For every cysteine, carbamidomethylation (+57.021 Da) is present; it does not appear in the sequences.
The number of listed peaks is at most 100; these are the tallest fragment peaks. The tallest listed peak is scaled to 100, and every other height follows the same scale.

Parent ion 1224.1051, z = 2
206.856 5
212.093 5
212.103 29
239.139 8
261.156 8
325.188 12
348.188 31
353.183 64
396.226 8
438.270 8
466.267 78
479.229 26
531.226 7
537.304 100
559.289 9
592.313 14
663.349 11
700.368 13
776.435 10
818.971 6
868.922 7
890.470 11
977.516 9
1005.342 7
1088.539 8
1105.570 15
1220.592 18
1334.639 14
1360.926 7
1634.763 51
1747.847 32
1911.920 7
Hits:
1. (fo)-IPNLAYINWNDQSNLALMSNK 90%
Modified residues: formylation on the N-terminus; Precursor mass error: +0.2 ppm; Matched intensity: 92%; Bonds covered: 17 of 20; Protein's organism: Saccharomyces cerevisiae; Order not shown by the fragments: I1-P2, N8-W9, N20-K21
Annotated peaks: 212.103: int(PN) | 239.139: b2 | 261.156: y2 | 325.188: a3 | 348.188: y3 | 353.183: b3 | 396.226: int(PNLA) | 438.270: a4 | 466.267: b4 | 479.229: y4 | 537.304: b5 | 559.289: int(PNLAY) | 592.313: y5 | 663.349: y6 | 700.368: b6 | 776.435: y7 | 890.470: y8 | 977.516: y9 | 1088.539: y10-NH3 | 1105.570: y10 | 1220.592: y11 | 1334.639: y12 | 1634.763: y14 | 1747.847: y15

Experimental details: The sample is from Saccharomyces cerevisiae. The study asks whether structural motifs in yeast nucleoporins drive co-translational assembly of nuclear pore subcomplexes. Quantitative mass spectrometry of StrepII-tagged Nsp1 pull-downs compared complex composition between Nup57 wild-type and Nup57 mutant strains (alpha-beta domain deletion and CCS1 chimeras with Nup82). The sample: material: affinity pull-down eluate. Proteins were cut into peptides with trypsin. Acquired on Orbitrap Fusion Lumos. Charge deconvolution was applied to those fragments whose charge was readable.